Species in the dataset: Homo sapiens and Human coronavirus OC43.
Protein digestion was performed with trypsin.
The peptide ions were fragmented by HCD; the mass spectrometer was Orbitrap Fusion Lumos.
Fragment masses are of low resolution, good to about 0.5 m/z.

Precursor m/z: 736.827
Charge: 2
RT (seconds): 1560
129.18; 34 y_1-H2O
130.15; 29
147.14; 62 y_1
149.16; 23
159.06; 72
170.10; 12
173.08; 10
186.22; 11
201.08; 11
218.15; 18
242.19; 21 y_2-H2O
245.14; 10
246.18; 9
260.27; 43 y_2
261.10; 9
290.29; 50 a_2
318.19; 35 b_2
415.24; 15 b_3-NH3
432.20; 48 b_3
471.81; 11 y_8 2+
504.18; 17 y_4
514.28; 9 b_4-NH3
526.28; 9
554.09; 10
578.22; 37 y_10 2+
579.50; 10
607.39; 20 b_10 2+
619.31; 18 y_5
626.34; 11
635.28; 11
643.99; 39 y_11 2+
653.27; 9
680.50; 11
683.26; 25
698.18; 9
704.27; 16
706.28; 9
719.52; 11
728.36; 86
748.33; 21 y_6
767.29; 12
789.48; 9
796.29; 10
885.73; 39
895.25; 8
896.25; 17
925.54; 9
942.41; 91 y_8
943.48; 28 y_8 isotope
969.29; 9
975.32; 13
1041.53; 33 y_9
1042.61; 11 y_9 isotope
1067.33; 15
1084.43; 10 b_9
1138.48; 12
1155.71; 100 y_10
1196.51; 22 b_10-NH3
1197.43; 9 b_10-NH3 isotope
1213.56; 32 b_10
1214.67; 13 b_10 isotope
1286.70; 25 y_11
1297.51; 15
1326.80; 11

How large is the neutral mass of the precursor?
1471.639 Da, i.e. (m/z − 1.00728) × 2.

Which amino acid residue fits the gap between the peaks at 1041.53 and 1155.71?
Spacing 114.18 -> asparagine (N), residue mass 114.04.

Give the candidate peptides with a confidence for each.
WMNVGHEDDELK
Chance of being right: 0.99

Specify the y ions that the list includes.
y1, y2, y4, y5, y6, y8, y9, y10 and y11.